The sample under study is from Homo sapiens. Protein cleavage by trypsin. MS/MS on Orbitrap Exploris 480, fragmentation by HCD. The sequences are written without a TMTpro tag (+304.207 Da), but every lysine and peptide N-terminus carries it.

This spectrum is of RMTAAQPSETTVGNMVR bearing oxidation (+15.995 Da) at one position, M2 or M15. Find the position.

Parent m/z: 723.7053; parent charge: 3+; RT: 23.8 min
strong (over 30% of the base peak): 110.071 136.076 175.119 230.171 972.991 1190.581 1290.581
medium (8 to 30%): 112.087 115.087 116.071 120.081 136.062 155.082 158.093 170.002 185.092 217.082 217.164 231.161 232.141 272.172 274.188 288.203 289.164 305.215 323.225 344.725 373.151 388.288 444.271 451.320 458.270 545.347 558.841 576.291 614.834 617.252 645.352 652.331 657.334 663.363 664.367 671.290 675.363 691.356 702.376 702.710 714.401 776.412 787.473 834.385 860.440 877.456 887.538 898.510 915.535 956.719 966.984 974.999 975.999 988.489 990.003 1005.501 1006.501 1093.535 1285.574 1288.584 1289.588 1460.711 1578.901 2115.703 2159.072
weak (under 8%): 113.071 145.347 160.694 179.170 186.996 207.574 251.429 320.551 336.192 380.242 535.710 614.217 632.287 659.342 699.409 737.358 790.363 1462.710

M2 accounts for y8 at 877.456, y10 at 1093.535 and y11 at 1190.581, which M15 cannot do. Site = M2; peptide = RM(+15.99)TAAQPSETTVGNMVR.

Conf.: secure, 99%
Identified fragments: 175.119 is y1; 1190.581 is y11; 112.087 is immonium R-17; 877.456 is y8; 1093.535 is y10; 305.215 is tag ion; 1006.501 is y9; 915.535 is b6-64; 158.093 is y1-17; 702.710 is p-64(3+)+i; 576.291 is y5; 776.412 is y7; 702.376 is p-64(3+); 1460.711 is y14; 231.161 is b1(2+); 988.489 is y9-18; 860.440 is y8-17; 675.363 is y6; 274.188 is y2; 787.473 is b5-64